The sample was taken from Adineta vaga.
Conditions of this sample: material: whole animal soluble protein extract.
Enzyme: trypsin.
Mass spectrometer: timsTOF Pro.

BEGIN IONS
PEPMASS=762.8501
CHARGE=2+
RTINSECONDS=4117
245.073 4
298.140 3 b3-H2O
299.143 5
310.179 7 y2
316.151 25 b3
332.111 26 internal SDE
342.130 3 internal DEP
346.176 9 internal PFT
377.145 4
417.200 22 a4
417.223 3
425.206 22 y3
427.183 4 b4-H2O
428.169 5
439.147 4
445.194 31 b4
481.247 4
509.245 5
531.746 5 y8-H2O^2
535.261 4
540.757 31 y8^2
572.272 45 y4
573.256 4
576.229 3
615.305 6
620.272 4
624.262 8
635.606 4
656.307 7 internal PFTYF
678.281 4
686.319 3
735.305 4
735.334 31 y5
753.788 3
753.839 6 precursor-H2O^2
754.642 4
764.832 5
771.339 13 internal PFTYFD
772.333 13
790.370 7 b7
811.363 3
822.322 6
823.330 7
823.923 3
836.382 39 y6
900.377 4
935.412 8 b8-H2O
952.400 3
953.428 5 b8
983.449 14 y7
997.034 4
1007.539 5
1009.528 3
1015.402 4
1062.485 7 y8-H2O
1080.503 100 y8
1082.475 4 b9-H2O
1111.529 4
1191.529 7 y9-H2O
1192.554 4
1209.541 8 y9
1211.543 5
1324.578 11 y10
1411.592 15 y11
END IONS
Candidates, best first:
1) ISDEPFTYFDYK | 0.99
PTMs: none; Intensity explained: 76%; Bond coverage: 10 of 11; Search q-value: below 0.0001